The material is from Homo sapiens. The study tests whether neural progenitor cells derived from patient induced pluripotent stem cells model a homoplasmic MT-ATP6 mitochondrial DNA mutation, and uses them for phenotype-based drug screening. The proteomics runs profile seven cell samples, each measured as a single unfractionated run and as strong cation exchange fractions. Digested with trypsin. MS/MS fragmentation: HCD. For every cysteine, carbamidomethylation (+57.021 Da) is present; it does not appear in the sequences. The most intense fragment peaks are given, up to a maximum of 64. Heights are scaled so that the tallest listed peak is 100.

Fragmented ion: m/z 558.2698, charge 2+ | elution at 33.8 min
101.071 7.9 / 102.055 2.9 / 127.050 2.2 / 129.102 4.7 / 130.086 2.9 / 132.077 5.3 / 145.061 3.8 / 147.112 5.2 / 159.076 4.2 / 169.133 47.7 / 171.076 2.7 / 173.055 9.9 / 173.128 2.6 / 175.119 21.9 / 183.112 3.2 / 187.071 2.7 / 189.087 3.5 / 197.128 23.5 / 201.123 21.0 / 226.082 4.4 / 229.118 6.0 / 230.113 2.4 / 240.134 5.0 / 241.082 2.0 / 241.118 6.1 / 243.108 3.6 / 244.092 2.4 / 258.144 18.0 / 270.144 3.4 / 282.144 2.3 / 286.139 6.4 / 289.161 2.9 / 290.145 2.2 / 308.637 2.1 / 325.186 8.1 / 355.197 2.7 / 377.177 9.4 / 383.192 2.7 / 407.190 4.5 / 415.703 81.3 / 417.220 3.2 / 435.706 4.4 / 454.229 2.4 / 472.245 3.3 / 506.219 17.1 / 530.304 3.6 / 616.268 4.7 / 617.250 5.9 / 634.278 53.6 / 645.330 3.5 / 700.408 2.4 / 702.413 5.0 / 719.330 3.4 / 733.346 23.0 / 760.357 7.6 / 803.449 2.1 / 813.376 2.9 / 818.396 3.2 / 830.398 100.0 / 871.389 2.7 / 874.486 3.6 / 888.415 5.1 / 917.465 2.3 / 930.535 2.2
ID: N[Deamidated]GLPVQESDR
Probability: 99%
Calculated mass: 1114.5255 Da; Share of listed intensity explained: 75%; Bond coverage: 8 of 9; Protein's organism: Homo sapiens; Precursor neutral mass: 1114.525 Da
Identified fragments:
m/z 175.119: y1
m/z 290.145: y2
m/z 377.177: y3
m/z 506.219: y4
m/z 634.278: y5
m/z 733.346: y6
m/z 830.398: y7
m/z 415.703: y7^2+
m/z 472.245: y8^2+
m/z 173.055: b2
m/z 286.139: b3
m/z 383.192: b4
m/z 616.268: y5-H2O
m/z 617.250: y5-NH3
m/z 308.637: y5-H2O^2+
m/z 813.376: y7-NH3
m/z 407.190: y7-NH3^2+
m/z 145.061: a2
m/z 258.144: a3
m/z 355.197: a4
m/z 169.133: internal PV-CO
m/z 197.128: internal PV
m/z 325.186: internal PVQ
m/z 454.229: internal PVQE
m/z 101.071: immonium Q
m/z 102.055: immonium E